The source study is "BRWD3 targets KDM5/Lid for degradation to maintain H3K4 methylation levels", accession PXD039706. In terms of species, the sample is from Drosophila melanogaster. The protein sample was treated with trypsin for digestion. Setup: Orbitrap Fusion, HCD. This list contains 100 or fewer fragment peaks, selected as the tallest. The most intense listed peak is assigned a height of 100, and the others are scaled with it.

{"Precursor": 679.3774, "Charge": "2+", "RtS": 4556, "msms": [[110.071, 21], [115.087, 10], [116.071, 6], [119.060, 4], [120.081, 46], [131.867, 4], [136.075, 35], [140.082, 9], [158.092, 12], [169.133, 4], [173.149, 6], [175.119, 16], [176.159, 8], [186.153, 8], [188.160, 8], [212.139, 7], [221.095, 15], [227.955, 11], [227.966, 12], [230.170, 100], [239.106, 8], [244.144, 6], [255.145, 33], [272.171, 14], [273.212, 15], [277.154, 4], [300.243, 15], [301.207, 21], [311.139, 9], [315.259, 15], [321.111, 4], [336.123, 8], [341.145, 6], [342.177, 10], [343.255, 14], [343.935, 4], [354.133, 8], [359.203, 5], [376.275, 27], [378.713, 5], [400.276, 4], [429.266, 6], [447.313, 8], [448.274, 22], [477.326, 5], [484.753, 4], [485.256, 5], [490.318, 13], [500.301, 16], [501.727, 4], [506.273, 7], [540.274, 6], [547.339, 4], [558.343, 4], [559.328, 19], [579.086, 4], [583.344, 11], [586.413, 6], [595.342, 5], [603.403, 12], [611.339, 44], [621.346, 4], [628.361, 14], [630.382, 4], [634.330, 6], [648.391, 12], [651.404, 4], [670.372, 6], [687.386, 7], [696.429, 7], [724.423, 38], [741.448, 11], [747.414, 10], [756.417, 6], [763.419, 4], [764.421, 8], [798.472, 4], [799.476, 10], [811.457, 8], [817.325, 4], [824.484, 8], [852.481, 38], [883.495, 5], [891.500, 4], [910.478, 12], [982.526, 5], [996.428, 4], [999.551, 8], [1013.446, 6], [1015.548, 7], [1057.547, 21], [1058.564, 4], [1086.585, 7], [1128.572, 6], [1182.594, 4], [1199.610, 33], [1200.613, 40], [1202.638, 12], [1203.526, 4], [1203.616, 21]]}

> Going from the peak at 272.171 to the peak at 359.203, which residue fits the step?
Observed difference: 87.032. Matching residue: serine (S). Residue mass: 87.032.

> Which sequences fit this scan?
(tmt)-AFYLQFSPR
Est. probability: 0.99

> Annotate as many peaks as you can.
120.08 imm. F, 136.08 imm. Y, 158.09 y1-NH3, 175.12 y1, 230.17 whole tag, 255.15 y2-NH3, 272.17 y2, 273.21 a1, 301.21 b1, 342.18 y3-NH3, 359.20 y3, 448.27 b2, 506.27 y4, 583.34 a3, 611.34 b3, 634.33 y5, 670.37 parent-H2O^2, 696.43 a4, 724.42 b4, 747.41 y6, 824.48 a5, 852.48 b5, 910.48 y7, 982.53 b6-NH3, 999.55 b6, 1057.55 y8, 1086.59 b7

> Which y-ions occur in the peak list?
y1, y2, y3, y4, y5, y6, y7 and y8.